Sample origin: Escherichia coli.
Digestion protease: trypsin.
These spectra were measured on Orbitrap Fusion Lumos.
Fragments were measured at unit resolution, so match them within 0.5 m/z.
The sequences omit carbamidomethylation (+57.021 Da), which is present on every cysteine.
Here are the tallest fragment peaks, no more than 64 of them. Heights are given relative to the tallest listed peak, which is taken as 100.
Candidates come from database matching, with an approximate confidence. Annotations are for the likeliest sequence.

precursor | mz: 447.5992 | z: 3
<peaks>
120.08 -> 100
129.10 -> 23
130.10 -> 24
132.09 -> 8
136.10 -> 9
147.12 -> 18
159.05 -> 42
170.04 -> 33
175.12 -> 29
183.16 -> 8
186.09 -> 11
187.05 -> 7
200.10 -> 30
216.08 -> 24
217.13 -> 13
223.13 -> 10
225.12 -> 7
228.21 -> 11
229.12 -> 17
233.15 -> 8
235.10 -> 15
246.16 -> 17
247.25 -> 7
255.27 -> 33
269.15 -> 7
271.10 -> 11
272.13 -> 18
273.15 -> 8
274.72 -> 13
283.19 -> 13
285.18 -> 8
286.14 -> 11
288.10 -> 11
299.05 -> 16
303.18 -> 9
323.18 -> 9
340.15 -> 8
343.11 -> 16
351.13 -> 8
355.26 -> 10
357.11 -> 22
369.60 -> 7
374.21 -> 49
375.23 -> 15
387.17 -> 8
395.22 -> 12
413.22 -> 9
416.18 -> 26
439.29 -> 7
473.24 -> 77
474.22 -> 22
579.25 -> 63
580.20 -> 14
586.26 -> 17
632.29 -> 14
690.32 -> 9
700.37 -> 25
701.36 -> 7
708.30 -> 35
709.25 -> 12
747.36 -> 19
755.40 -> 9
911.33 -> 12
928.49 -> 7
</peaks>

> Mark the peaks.
y1 175.12, y2 303.18, y3 374.21, y4 473.24, y5 586.26, y6 700.37, y6++ 351.13, y7++ 416.18, y8 928.49, b2 186.09, b4 413.22, b7 755.40, y2-H2O 285.18, y3-NH3 357.11, b4-H2O 395.22, y2-NH3 or a3 286.14, y3 13C 375.23, y4 13C 474.22, y6 13C 701.36

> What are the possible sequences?
KGKVPMNIVAQR
Assignment confidence: 99%
Other possibilities: nothing close

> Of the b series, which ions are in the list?
b2, b4 and b7.

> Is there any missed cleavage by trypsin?
The number of missed sites is 2: after K1 and K3.